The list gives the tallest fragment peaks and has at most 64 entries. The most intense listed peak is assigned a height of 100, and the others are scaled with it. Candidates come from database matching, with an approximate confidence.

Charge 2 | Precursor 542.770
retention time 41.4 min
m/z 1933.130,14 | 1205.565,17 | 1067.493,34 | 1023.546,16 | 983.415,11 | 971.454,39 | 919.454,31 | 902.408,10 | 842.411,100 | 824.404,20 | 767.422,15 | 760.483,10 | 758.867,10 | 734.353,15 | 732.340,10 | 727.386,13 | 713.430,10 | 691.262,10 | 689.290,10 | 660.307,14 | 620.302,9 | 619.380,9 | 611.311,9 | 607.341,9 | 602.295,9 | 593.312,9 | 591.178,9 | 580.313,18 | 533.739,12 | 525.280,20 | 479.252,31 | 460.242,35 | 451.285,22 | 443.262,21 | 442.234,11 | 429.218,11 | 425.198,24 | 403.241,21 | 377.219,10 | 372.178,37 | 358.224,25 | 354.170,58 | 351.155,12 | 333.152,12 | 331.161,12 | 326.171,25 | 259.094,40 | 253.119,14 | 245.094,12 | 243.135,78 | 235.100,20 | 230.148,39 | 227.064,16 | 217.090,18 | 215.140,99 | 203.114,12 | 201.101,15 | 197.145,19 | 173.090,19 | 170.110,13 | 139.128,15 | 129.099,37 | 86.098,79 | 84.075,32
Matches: {"LEDFTKQGF": "99%"}
PTMs: none
Calculated mass: 1083.5237 Da
Matched intensity: 33%
Organism: Homo sapiens
Explained peaks:
m/z 580.313: y5
m/z 727.386: y6
m/z 842.411: y7
m/z 971.454: y8
m/z 243.135: b2
m/z 919.454: b8
m/z 824.404: y7-H2O
m/z 215.140: a2
m/z 377.219: internal FTK
m/z 86.098: immonium L/I

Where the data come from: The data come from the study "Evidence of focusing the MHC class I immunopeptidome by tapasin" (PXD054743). Sample organism: Homo sapiens. Sample details: strain: LCL 721.220; material: B-lymphoblast cell line; genotype: HLA-B*44:02 with tapasin; extract: MHC class I immunoaffinity purified peptides, acid eluted; fraction: 6. The peptides were measured without protease digestion. The instrument was TripleTOF 5600.